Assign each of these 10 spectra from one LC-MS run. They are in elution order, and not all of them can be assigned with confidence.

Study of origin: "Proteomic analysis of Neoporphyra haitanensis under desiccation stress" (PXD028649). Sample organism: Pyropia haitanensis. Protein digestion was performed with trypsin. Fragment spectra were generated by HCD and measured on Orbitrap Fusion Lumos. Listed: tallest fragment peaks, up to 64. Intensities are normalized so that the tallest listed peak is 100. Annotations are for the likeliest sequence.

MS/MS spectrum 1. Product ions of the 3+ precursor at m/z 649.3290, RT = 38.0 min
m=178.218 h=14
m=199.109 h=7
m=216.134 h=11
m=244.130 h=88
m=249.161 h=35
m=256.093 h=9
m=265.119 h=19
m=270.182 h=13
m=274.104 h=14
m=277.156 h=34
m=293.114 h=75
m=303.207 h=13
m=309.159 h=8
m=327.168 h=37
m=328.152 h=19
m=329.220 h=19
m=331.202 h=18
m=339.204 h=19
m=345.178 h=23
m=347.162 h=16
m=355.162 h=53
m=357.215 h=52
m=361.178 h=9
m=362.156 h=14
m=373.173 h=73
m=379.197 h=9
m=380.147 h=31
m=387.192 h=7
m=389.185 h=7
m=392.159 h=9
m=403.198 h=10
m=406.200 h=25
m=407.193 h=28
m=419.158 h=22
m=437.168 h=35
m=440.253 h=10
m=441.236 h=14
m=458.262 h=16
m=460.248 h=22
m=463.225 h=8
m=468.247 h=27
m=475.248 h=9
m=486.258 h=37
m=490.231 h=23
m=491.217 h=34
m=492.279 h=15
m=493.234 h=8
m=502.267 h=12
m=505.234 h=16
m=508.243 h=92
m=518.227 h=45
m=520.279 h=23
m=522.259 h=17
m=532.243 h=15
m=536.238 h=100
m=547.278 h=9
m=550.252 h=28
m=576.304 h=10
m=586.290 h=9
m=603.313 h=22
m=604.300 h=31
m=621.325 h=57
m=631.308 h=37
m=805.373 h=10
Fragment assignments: 460.248: y4 | 805.373: y7 | 621.325: b11^2
Rank 1: SAQFEHTLLITEDGVER isolated at M+1 [30%]; else GAAAAVDANGGGVGYGRGGGRR [25%]; else other [45%]
Measured neutral mass: 1944.965 Da (M+1 peak)

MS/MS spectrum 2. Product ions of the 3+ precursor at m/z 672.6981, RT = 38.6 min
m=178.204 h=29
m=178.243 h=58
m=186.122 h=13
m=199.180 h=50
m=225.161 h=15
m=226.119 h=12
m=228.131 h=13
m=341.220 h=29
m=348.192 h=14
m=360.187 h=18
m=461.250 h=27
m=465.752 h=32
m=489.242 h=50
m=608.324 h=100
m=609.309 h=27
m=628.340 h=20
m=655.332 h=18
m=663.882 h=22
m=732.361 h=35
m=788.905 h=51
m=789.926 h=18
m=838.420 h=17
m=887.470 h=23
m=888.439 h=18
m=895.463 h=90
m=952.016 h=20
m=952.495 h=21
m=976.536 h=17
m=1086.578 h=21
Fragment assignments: 465.752: y9^2 | 628.340: y12^2 | 732.361: y14^2 | 788.905: y15^2 | 895.463: y17^2 | 952.016: y18^2 | 341.220: b3 | 1086.578: b10 | 199.180: a2
Rank 1: IINVIGEPIDDRGPIGSTK with a sodium ion in place of a proton (+21.982 Da) (unlocalised) [40%]; else other [60%]
Measured neutral mass: 2015.072 Da

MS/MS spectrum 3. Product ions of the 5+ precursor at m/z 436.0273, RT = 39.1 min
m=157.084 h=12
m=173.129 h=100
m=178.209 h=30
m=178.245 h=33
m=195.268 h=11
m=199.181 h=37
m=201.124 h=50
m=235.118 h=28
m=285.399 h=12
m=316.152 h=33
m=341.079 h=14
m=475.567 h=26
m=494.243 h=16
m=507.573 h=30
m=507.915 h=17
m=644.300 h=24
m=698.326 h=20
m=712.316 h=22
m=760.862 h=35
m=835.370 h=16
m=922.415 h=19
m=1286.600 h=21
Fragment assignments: 698.326: y6 | 835.370: y7 | 922.415: y8 | 1286.600: y12 | 712.316: y13^2 | 760.862: y14^2 | 507.573: y14^3 | 199.181: a2 | 316.152: int(SLD)
Rank 1: ILSLDLPHGGHLSHGFMTDK isolated at M+1 [90%]
Modifications: none
Calculated mass: 2174.0943 Da
Bond coverage: 6 of 19
Measured neutral mass: 2175.100 Da (M+1 peak)

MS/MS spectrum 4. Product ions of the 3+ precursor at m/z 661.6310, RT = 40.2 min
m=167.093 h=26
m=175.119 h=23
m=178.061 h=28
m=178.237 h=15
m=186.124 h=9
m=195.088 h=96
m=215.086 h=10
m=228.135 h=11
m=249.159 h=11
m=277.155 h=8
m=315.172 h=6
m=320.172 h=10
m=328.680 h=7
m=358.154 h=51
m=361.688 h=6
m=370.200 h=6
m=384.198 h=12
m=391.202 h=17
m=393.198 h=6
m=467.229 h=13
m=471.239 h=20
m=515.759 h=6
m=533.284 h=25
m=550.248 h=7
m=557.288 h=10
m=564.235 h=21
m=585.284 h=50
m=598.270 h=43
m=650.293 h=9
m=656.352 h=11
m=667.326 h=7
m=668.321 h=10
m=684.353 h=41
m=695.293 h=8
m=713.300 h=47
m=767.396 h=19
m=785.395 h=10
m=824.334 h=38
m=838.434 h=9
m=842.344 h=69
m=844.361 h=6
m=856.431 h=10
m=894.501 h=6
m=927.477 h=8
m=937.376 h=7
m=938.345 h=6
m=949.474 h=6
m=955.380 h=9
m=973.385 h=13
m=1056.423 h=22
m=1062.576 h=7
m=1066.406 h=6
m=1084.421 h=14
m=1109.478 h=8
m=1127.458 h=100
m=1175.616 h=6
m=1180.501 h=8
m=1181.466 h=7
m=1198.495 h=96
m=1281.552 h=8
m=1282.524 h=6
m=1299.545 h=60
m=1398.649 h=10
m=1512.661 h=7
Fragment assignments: 175.119: y1 | 467.229: y3 | 598.270: y4 | 713.300: y5 | 842.344: y6 | 973.385: y7 | 1056.423: y8 | 1127.458: y9 | 564.235: y9^2 | 1198.495: y10 | 1299.545: y11 | 1512.661: y13 | 195.088: b2 | 358.154: b3 | 471.239: b4 | 585.284: b5 | 684.353: b6 | 785.395: b7 | 393.198: b7^2 | 856.431: b8 | 927.477: b9 | 695.293: y5-18 | 824.334: y6-18 | 955.380: y7-18 | 1180.501: y10-18 | 1181.466: y10-17 | 1282.524: y11-17 | 667.326: b6-17 | 767.396: b7-18 | 384.198: b7-18^2 | 838.434: b8-18 | 167.093: a2 | 557.288: a5 | 656.352: a6 | 215.086: int(T(-18.01)M) | 228.135: int(LN) | 249.159: int(YL-28) | 277.155: int(YL) | 315.172: int(NVT) | 391.202: int(YLN)
Rank 1: GHYLNVTAAT(-18.01)MEDMYER [90%]
Modifications: dehydration on T10
Calculated mass: 1981.8662 Da
Bond coverage: 14 of 16
Measured neutral mass: 1981.871 Da

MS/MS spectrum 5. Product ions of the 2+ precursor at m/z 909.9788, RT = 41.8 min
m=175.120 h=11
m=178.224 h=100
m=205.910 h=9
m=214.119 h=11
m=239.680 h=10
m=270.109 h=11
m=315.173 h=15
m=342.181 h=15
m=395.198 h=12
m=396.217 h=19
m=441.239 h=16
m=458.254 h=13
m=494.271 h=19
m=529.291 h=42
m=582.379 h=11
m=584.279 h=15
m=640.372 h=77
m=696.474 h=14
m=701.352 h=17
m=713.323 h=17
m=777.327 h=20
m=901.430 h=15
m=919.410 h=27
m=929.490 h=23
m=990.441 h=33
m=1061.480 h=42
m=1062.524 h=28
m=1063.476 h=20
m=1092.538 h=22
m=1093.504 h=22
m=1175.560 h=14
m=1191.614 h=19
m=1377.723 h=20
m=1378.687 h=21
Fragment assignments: 640.372: y6 | 929.490: y9 | 1092.538: y10 | 1191.614: y11 | 1377.723: y13 | 342.181: b4 | 395.198: int(PPEA)
Rank 1: AGVNVSVVYGTMPPEAVK isolated at M+1 [90%]
Modifications: none
Calculated mass: 1816.9393 Da
Bond coverage: 6 of 17
Measured neutral mass: 1817.943 Da (M+1 peak)

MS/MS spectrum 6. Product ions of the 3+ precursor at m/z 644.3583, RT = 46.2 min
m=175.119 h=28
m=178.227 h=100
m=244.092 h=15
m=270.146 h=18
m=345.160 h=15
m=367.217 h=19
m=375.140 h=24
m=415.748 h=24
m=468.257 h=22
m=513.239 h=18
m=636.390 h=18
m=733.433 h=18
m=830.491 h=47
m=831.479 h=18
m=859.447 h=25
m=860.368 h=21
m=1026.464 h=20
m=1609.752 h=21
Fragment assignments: 175.119: y1 | 636.390: y6 | 733.433: y7 | 367.217: y7^2 | 830.491: y8 | 415.748: y8^2 | 859.447: y16^2
Rank 1: VLNVDFNQGLPPPPPAVR isolated at M+1 [90%]
Modifications: none
Calculated mass: 1929.0472 Da
Bond coverage: 5 of 17
Measured neutral mass: 1930.053 Da (M+1 peak)

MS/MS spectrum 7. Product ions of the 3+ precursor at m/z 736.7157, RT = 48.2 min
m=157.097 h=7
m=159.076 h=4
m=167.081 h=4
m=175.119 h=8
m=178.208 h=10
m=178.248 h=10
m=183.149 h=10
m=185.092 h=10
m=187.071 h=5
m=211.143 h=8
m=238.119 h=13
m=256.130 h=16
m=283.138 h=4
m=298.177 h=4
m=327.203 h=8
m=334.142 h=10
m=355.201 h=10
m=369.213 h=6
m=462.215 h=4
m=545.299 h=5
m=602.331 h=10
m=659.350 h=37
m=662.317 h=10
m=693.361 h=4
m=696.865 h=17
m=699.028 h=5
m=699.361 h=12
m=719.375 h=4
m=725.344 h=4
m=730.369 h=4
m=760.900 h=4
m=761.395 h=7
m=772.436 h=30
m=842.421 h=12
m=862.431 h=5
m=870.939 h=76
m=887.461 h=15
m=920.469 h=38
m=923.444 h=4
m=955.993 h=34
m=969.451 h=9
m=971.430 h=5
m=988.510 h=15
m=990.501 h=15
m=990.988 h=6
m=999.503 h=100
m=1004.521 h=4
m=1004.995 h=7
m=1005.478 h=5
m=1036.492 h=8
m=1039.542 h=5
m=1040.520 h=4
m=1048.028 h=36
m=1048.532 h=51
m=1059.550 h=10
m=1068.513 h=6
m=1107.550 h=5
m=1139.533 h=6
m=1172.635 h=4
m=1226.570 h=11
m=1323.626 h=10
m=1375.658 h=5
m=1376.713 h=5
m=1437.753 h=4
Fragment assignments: nothing assigned
Rank 1: no reliable match
Measured neutral mass: 2207.125 Da

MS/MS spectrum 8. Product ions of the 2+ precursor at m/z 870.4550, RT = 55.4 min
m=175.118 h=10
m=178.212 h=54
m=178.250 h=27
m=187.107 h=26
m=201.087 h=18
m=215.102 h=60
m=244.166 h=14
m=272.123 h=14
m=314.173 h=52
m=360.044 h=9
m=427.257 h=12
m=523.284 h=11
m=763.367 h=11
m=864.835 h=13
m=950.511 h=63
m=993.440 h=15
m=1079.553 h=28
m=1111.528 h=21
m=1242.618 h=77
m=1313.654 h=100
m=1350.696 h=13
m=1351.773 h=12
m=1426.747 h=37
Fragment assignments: 1079.553: y10 | 1242.618: y11 | 1313.654: y12 | 1426.747: y13 | 215.102: b2 | 314.173: b3 | 427.257: b4 | 187.107: a2
Rank 1: DVVIAYEPVWAIGTGK with a sodium ion in place of a proton (+21.982 Da); the site is not settled [40%]; else other [60%]
Measured neutral mass: 1738.895 Da

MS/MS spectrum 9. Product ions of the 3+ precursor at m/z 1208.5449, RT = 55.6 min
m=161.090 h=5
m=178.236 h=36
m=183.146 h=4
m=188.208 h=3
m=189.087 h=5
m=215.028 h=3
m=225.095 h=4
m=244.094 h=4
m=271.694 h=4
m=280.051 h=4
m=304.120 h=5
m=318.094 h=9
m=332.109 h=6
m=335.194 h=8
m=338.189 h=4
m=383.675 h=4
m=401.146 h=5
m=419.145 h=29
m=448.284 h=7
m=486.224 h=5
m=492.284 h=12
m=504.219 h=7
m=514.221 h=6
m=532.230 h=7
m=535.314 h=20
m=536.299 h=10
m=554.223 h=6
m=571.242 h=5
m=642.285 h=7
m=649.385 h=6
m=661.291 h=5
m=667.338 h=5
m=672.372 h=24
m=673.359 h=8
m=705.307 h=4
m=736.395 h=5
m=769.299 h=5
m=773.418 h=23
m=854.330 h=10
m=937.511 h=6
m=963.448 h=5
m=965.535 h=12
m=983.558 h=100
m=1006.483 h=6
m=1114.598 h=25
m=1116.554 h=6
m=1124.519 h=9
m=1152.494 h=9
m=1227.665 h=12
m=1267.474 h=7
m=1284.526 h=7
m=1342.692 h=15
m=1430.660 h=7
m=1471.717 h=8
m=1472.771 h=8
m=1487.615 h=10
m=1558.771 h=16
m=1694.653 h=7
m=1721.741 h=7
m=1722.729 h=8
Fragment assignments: 335.194: y3 | 448.284: y4 | 535.314: y5 | 672.372: y6 | 773.418: y7 | 983.558: y9 | 492.284: y9^2 | 1114.598: y10 | 1227.665: y11 | 1342.692: y12 | 1471.717: y13 | 736.395: y13^2 | 1558.771: y14 | 189.087: b2 | 304.120: b3 | 419.145: b4 | 532.230: b5 | 854.330: b9 | 1152.494: b12 | 1487.615: b15 | 1721.741: b17 | 965.535: y9-18 | 514.221: b5-18 | 571.242: b6-18 | 642.285: b7-18 | 161.090: a2 | 244.094: int(NE) | 318.094: int(SDD) | 332.109: int(SED)
Rank 1: TSDDLGAGDQGIMFGYATNESEDLMPLTHSLSTK and a sodium ion in place of a proton (+21.982 Da), position not fixed by the fragments [90%]
Measured neutral mass: 3622.613 Da

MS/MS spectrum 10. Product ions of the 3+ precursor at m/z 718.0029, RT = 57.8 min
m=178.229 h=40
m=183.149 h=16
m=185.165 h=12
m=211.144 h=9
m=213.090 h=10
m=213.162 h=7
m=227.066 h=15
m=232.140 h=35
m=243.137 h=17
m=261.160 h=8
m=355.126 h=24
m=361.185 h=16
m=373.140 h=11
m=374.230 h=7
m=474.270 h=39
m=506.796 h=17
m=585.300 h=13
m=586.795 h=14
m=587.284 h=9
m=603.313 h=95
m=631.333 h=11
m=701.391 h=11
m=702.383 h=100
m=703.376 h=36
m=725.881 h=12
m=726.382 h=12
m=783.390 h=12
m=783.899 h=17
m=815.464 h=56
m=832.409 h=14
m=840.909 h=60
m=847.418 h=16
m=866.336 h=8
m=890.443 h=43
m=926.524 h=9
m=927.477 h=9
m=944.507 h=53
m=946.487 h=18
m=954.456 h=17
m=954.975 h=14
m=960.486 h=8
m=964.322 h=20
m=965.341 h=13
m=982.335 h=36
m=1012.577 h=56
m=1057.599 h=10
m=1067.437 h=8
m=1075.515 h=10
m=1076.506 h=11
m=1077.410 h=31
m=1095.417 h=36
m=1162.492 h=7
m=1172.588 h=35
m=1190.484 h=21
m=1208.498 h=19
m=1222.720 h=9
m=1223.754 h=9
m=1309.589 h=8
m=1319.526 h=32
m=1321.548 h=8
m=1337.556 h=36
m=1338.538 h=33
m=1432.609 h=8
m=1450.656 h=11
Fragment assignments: 232.140: y2 | 361.185: y3 | 474.270: y4 | 603.313: y5 | 702.383: y6 | 815.464: y7 | 944.507: y8 | 1057.599: y9 | 725.881: y12^2 | 783.390: y13^2 | 840.909: y14^2 | 890.443: y15^2 | 954.456: y16^2 | 373.140: b3 | 982.335: b8 | 1095.417: b9 | 1208.498: b10 | 1337.556: b11 | 1450.656: b12 | 585.300: y5-18 | 927.477: y8-17 | 227.066: b2-18 | 355.126: b3-18 | 964.322: b8-18 | 1077.410: b9-18 | 1190.484: b10-18 | 1319.526: b11-18 | 1432.609: b12-18 | 1076.506: precursor^2 | 185.165: int(LV-28) | 213.162: int(LV) | 243.137: int(EL) | 726.382: y12^2 isotope | 783.899: y13^2 isotope
Rank 1: EDQVDDEELLELVELEGR plus a sodium ion in place of a proton (+21.982 Da), site not determined [90%]
Measured neutral mass: 2150.987 Da